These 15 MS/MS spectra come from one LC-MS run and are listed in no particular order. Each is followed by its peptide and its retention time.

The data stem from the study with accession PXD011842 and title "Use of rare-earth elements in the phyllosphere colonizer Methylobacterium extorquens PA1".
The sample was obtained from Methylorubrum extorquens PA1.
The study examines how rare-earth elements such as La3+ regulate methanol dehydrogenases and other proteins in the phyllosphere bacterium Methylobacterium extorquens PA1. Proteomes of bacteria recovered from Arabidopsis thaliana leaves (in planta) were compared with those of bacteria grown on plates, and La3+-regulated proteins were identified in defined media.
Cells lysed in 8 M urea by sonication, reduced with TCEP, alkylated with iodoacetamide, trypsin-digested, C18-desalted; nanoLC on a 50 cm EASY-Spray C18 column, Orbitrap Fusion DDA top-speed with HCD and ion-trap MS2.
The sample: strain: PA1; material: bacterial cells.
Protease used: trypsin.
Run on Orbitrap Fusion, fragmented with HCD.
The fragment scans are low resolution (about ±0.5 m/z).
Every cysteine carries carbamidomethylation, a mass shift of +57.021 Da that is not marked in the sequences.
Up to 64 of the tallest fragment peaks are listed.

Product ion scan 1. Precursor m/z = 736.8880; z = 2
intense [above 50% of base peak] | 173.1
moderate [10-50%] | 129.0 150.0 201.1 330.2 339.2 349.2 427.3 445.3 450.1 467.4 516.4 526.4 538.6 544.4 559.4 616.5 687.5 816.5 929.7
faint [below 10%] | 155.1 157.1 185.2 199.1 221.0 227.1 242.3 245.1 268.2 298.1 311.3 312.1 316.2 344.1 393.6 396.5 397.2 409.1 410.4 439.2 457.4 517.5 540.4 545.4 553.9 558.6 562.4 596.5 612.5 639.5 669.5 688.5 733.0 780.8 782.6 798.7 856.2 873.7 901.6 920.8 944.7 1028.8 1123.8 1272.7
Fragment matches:
150.0 y1
173.1 a2
201.1 b2
221.0 y2
330.2 b3
344.1 y7 2+
349.2 y3
427.3 b4-H2O
445.3 b4
516.4 a5
526.4 b5-H2O
544.4 b5
545.4 b5 iso1
559.4 y5
616.5 y6
639.5 b6-H2O
669.5 y7-H2O
687.5 y7
688.5 y7 iso1
816.5 y8
929.7 y9
1028.8 y10
1272.7 y12
First choice: TVEDVIEAGPLKAM
Match confidence: confident, 99%
Recorded at 79.8 min

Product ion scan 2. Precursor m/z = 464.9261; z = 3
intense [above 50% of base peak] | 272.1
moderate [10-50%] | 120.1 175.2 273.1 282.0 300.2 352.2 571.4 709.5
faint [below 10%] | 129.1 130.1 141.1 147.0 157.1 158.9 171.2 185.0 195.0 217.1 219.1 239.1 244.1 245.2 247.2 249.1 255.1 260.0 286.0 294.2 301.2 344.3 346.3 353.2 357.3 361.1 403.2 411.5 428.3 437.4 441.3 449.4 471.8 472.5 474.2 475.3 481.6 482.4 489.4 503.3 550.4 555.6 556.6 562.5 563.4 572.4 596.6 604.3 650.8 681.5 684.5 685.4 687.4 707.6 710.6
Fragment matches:
175.2 y1
239.1 b2
272.1 y2
282.0 b5 2+
352.2 b3
353.2 b3 iso1
562.5 b5
571.4 y5
572.4 y5 iso1
684.5 y6
685.4 y6 iso1
709.5 b6
First choice: THLIPFLPSDPR
Match confidence: confident, 99%
Recorded at 68.5 min

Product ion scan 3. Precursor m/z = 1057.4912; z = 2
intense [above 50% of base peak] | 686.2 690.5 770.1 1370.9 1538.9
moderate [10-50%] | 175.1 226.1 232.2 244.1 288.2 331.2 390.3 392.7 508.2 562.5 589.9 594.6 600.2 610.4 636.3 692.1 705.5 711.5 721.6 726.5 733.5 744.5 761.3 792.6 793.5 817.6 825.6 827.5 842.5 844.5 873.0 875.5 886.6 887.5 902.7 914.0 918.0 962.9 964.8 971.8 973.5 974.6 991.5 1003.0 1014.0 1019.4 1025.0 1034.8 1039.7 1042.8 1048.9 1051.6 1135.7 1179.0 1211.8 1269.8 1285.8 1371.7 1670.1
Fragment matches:
175.1 y1
232.2 y2
288.2 b3
686.2 y13 2+
721.6 y6
726.5 b7-H2O
744.5 b7
770.1 y15 2+
817.6 y7-NH3
964.8 y18 2+
971.8 y8
1042.8 y9
1048.9 precursor-H2O 2+
1370.9 y13
1371.7 y13 iso1
1538.9 y15
First choice: SVTCQPAPGSSAHICTVEGR
Match confidence: confident, 99%
Recorded at 32.5 min

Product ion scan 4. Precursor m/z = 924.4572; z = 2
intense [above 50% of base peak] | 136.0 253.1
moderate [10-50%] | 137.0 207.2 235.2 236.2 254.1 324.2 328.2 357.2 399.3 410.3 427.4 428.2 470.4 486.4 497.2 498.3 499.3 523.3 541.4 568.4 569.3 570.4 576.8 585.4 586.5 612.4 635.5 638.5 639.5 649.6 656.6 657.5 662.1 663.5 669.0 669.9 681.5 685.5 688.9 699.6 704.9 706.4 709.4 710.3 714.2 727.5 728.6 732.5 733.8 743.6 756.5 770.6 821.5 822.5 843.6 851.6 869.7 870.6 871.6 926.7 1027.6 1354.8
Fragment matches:
136.0 imm Y
235.2 y2-H2O
253.1 y2
324.2 y3
523.3 b6-H2O
541.4 b6
612.4 b7
681.5 b8-H2O
699.6 b8
706.4 y7-H2O
770.6 b9
821.5 y8
851.6 b10-H2O
869.7 b10
870.6 b10 iso1
926.7 b11
1027.6 b12
1354.8 b15
First choice: IAPSATASAVGTPDDVAAYA
Match confidence: confident, 99%
Recorded at 72.2 min

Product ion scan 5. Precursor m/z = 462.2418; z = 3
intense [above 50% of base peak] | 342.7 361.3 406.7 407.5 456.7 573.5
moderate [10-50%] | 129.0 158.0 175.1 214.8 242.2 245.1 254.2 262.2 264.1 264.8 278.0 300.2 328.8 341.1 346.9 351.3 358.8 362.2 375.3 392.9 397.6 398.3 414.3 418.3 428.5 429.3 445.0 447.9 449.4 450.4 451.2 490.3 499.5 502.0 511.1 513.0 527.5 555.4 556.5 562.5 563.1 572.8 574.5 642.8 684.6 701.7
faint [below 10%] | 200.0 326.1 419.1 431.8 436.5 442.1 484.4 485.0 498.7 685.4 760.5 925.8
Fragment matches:
175.1 y1
262.2 y2 or b2
351.3 y6 2+
361.3 y3
362.2 y3 iso1
406.7 b6 2+
418.3 b3
419.1 b3 iso1
456.7 precursor-H2O 3+
484.4 y8 2+
513.0 b8 2+
555.4 b4
562.5 y9 2+ or b9 2+
573.5 y5
574.5 y5 iso1
642.8 y10 2+
701.7 y6
First choice: TCRHEQLVVSR
Match confidence: confident, 99%
Recorded at 12.4 min

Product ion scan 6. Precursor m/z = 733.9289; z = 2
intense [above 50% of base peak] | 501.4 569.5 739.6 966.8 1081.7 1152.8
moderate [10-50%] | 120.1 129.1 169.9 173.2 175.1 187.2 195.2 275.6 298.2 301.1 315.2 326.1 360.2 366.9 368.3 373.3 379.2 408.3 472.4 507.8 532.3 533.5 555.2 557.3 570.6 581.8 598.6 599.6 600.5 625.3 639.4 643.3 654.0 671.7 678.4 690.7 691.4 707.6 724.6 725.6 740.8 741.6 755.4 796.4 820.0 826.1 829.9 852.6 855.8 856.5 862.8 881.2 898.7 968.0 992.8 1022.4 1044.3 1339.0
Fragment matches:
175.1 y1
298.2 b2-NH3
315.2 b2
368.3 b3-H2O
472.4 y4
501.4 b4
569.5 y5
570.6 y5 iso1
739.6 y7
740.8 y7 iso1
852.6 y8
898.7 b8
966.8 y9
968.0 y9 iso1
1081.7 y10
1152.8 y11
1339.0 y12
First choice: KWADNIAVPIAIR
Match confidence: confident, 99%
Recorded at 68.0 min

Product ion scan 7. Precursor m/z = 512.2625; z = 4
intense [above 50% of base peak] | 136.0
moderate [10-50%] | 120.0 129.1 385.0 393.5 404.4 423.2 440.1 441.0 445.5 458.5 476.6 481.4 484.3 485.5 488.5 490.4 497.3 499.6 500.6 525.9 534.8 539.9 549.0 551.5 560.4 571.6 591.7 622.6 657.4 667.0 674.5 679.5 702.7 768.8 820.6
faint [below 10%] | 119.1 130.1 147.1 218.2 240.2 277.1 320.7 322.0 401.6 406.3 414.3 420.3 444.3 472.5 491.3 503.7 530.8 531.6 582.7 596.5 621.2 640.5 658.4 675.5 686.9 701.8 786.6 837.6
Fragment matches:
136.0 imm Y
147.1 y1
218.2 y2
240.2 b2-H2O
406.3 b6 2+
445.5 y4
458.5 y12 3+ or b11 3+
488.5 b4
499.6 b8 2+
539.9 b9-H2O 2+
549.0 b9 2+
560.4 y5
596.5 b10-H2O 2+
657.4 b5-NH3 or y6-NH3
674.5 y6
675.5 y6 iso1
837.6 y7
First choice: EKTEWHSVVIYNDNLAK
Match confidence: confident, 98%
Recorded at 48.6 min

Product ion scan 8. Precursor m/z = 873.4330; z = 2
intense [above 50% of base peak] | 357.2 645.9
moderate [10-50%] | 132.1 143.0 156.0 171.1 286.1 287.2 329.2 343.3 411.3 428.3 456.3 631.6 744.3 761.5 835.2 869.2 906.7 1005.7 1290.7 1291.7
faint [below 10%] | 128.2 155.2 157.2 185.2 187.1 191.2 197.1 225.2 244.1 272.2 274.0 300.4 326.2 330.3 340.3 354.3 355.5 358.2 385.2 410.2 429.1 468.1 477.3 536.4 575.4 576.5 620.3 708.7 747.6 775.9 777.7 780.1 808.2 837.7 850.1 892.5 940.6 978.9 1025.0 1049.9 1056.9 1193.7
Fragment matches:
143.0 a2
171.1 b2
286.1 b3
329.2 a4
357.2 b4
358.2 b4 iso1
428.3 a5
456.3 b5
536.4 b6-NH3
575.4 y5
645.9 y12 2+
906.7 y8
1005.7 y9
1193.7 y11
1290.7 y12
1291.7 y12 iso1
First choice: GLDAVPGMVEAMTEAVR
Match confidence: confident, 99%
Recorded at 99.6 min

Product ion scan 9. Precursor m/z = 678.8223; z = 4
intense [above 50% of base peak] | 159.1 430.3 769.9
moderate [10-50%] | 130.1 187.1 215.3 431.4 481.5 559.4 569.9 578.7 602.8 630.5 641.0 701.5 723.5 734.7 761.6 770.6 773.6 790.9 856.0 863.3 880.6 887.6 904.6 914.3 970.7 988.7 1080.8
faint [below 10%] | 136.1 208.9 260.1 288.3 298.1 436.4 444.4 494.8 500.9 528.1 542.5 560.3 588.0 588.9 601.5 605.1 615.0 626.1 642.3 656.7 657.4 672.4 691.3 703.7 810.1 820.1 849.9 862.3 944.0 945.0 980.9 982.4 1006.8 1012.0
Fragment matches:
136.1 imm Y
159.1 imm W
430.3 y4
431.4 y4 iso1
444.4 b8 2+
494.8 b9 2+
542.5 y5-NH3
559.4 y5
560.3 y5 iso1
588.0 b10 2+
605.1 y11 2+
630.5 b6
672.4 y6
691.3 y13 2+
701.5 b7
734.7 y14 2+
769.9 y15 2+
773.6 y7
863.3 y16 2+
887.6 b8
904.6 y17-H2O 2+
970.7 b18 2+ or b9-H2O
988.7 b9
1080.8 y10
First choice: RAGSEEAWTWASDGKGSYTLEPASR
Match confidence: confident, 99%
Recorded at 56.1 min

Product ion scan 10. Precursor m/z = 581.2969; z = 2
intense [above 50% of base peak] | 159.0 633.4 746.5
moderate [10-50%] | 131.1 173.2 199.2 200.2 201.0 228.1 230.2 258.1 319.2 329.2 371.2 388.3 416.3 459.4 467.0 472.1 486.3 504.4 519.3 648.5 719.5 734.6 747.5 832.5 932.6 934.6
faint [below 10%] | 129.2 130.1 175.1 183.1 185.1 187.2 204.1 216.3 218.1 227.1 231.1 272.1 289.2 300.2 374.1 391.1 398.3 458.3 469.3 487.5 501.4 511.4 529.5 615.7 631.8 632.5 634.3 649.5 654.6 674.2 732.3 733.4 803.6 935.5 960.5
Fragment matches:
129.2 y1-H2O
131.1 a2
200.2 y2-H2O
218.1 y2
230.2 b3
319.2 y3
388.3 a4
398.3 b4-H2O
416.3 b4
467.0 y8 2+
486.3 y5-H2O
501.4 a5
504.4 y5
511.4 b5-H2O
633.4 y6
634.3 y6 iso1
746.5 y7
747.5 y7 iso1
932.6 y8
First choice: SAAWIEGQTAK
Match confidence: confident, 99%
Recorded at 36.0 min

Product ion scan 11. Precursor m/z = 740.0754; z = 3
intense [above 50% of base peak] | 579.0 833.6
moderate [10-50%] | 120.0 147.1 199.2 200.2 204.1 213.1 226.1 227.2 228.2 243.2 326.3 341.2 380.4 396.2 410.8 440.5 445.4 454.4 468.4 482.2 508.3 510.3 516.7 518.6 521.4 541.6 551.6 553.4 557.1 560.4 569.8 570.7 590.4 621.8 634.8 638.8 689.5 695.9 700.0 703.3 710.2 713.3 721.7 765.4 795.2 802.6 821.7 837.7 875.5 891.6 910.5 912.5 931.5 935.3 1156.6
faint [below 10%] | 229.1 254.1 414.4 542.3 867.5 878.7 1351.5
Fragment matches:
147.1 y1
199.2 a2
204.1 y2
227.2 b2
326.3 b3
445.4 y4
454.4 b4
542.3 y5-H2O
553.4 b5
560.4 y5
579.0 y10 2+
689.5 y6 or b7-H2O
700.0 y12 2+ or b13-H2O 2+
765.4 b14 2+
802.6 y7 or b8-H2O
833.6 y15 2+
878.7 b16-H2O 2+
931.5 y8
1156.6 y10
First choice: ILVQVPGLQNPQELEDQLGK
Match confidence: confident, 99%
Recorded at 89.3 min

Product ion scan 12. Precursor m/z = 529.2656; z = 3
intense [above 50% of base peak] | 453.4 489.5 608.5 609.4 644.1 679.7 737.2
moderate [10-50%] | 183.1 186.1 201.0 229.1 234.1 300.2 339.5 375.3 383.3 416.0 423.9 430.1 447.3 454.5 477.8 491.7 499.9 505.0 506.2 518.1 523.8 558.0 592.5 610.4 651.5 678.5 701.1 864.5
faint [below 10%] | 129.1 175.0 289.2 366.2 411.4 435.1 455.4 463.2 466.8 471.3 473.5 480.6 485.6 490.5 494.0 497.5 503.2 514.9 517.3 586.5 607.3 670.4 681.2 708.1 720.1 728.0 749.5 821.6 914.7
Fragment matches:
229.1 b2
300.2 b3
383.3 y3
411.4 y7 2+
453.4 y12 3+
489.5 y8 2+ or b9 2+
558.0 y9 2+
608.5 y10 2+
609.4 y5 or b6
644.1 y11 2+
679.7 y12 2+
728.0 y13-H2O 2+
737.2 y13 2+
821.6 y7
First choice: LDAATHRPDPEHAR
Match confidence: confident, 99%
Recorded at 12.5 min

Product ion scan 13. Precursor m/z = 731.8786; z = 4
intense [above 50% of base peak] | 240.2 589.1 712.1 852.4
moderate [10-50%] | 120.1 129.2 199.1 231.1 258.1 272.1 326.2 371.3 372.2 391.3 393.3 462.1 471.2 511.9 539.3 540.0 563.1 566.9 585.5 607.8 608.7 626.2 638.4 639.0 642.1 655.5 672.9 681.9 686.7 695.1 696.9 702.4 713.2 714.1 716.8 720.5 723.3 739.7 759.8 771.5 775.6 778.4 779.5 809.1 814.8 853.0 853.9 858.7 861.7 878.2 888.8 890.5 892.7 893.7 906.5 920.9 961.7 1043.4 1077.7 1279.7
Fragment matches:
120.1 imm F
240.2 b3-H2O
258.1 b3
272.1 y2
371.3 b4
391.3 y3-H2O
539.3 y10 2+
566.9 b10 2+
589.1 y11 2+
638.4 y12 2+
712.1 y13 2+
771.5 y21 3+
778.4 y7
814.8 y22 3+
852.4 y23 3+
861.7 y16 2+
First choice: GTVLLEDFEKADAIFVVGQNPGTNHPR
Match confidence: confident, 99%
Recorded at 86.2 min

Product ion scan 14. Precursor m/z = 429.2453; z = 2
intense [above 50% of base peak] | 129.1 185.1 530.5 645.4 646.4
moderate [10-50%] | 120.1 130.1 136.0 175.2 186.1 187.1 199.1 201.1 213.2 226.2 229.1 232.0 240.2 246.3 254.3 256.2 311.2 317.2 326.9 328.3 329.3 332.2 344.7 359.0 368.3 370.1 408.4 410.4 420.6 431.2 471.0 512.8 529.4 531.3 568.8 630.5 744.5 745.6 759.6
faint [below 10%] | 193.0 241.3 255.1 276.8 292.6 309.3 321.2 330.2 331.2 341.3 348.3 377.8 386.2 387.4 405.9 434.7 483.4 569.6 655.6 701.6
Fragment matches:
175.2 y1
213.2 b2
246.3 y2
317.2 y3
328.3 b3
420.6 precursor-H2O 2+
431.2 y4
530.5 y5
645.4 y6
744.5 y7
First choice: IVDVNAAR
Match confidence: confident, 99%
Recorded at 24.4 min

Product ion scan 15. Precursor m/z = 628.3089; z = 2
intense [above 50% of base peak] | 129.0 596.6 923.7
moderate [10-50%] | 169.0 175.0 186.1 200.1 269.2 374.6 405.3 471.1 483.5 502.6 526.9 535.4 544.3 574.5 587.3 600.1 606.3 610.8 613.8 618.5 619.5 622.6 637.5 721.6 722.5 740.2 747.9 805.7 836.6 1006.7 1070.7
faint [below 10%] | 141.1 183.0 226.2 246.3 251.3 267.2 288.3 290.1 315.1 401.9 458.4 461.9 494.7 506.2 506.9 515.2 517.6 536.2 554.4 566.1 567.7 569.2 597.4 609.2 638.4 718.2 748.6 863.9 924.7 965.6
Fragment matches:
169.0 b2-NH3
175.0 y1
186.1 b2
288.3 y2
315.1 b3-H2O
517.6 y4
535.4 b5
536.2 b5 iso1
574.5 y5
600.1 y10 2+
619.5 precursor-H2O 2+
721.6 y6
722.5 y6 iso1
836.6 y7
923.7 y8
924.7 y8 iso1
1070.7 y9
First choice: GKM[Oxidation]SDFGTQLR
Match confidence: confident, 99%
Recorded at 23.7 min